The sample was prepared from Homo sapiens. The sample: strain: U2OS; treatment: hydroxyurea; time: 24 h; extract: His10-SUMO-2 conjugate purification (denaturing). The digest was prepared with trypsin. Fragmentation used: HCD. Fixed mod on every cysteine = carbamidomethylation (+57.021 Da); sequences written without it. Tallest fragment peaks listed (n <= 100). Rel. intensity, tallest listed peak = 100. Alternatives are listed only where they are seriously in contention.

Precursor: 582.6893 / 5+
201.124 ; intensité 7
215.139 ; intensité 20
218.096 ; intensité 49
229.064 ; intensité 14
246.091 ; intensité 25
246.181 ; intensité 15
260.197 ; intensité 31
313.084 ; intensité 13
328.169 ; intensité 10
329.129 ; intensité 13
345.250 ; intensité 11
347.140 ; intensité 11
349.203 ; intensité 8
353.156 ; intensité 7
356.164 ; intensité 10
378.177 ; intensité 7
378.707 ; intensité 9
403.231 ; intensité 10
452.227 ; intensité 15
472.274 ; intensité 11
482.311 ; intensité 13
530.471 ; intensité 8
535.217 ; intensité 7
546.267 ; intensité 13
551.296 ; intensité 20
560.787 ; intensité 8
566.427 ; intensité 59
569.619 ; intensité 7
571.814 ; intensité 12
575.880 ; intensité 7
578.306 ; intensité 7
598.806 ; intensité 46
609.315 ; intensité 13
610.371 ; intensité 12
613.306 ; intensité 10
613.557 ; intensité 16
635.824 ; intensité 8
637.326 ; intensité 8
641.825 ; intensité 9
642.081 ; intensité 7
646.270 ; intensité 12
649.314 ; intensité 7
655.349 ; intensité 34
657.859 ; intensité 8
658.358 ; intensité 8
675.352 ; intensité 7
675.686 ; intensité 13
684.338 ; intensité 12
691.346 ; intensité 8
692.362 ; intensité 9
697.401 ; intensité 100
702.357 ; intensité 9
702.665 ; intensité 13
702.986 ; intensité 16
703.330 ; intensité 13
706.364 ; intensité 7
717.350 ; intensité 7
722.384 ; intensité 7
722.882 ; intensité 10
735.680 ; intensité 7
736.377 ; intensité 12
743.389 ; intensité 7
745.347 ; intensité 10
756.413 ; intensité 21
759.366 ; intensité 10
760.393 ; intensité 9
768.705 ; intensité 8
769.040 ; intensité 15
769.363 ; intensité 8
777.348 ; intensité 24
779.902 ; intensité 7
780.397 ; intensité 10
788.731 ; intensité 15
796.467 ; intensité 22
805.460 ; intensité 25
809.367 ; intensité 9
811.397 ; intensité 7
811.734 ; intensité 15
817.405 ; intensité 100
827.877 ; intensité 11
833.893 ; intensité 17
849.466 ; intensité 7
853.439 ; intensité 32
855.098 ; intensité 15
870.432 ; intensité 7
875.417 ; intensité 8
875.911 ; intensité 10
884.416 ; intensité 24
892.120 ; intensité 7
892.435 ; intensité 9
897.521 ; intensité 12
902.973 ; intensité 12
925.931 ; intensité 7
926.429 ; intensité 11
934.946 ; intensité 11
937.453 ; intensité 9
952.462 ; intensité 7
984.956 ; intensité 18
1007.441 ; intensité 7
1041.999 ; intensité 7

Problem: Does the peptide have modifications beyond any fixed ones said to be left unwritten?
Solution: No reportable modification.

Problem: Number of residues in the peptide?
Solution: The peptide is 24 residues long.

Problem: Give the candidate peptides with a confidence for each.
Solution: NMTLSNRCQVFDRFQDTVSQHVVK, probability 0.99

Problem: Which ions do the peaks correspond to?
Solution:
b7: 817.405
y6: 697.401
a2: 218.096
y14++: 853.439
b2: 246.091
y7: 796.467
y2: 246.181
internal-VSQH: 452.227
y21+++: 855.098
b2-NH3: 229.064
b3-H2O: 329.129
y4: 482.311
y15++: 902.973
y5: 610.371
y8: 897.521
y3: 345.250
b3: 347.140
y13++ M+1: 780.397
y12++ M+1: 722.882
y6++: 349.203
y11-NH3++: 635.824
internal-SQH: 353.156
y12++: 722.384
y13++: 779.902

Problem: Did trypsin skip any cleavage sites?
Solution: The sequence shows 2: after R7 and R13.